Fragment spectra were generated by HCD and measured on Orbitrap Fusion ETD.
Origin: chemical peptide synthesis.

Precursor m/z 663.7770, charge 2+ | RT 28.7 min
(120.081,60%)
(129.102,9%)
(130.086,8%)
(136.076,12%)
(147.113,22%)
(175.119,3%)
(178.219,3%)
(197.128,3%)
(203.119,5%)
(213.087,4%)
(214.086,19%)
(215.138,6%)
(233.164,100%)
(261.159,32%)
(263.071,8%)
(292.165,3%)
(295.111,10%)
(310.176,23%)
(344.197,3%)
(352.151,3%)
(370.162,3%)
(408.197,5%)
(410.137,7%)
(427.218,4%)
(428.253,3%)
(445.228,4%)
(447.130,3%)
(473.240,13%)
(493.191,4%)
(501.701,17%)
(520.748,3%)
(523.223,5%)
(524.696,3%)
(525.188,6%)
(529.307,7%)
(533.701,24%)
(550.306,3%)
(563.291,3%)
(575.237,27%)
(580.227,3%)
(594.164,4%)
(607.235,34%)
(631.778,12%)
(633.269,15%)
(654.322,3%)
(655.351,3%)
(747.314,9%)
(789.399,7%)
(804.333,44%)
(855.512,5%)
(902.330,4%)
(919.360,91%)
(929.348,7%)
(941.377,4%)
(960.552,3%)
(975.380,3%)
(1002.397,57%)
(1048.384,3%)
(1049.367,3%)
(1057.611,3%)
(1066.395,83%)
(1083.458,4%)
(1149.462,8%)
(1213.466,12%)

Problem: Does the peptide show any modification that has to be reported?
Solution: Yes, namely oxidation on M3 and carbamidomethylation on C7.

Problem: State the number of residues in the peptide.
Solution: Residue count: 10.

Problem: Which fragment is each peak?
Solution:
147.113 y1+
310.176 y2+
473.240 y3+
633.269 y4+
747.314 y5+
804.333 y6+
919.360 y7+
1066.395 y8+
533.701 y8++
1213.466 y9+
607.235 y9++
261.159 b2+
408.197 b3+
523.223 b4+
129.102 y1-H2O+
130.086 y1-NH3+
292.165 y2-H2O+
902.330 y7-NH3+
1002.397 y8-CH4SO+
1048.384 y8-H2O+
1049.367 y8-NH3+
501.701 y8-CH4SO++
524.696 y8-H2O++
525.188 y8-NH3++
1149.462 y9-CH4SO+
575.237 y9-CH4SO++
344.197 b3-CH4SO+
233.164 a2+
631.778 p-CH4SO++
263.071 internal M[Oxidation]D
295.111 internal FM[Oxidation]
410.137 internal FM[Oxidation]D
447.130 internal DGNC[Carbamidomethyl]
120.081 imm. F
136.076 imm. Y

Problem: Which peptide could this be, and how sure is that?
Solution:
1. LFM[Oxidation]DGNC[Carbamidomethyl]YYK	0.99

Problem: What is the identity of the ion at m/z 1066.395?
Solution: At m/z 1066.395: y8+, corresponding to the last 8 residues (MDGNCYYK), charge 1+.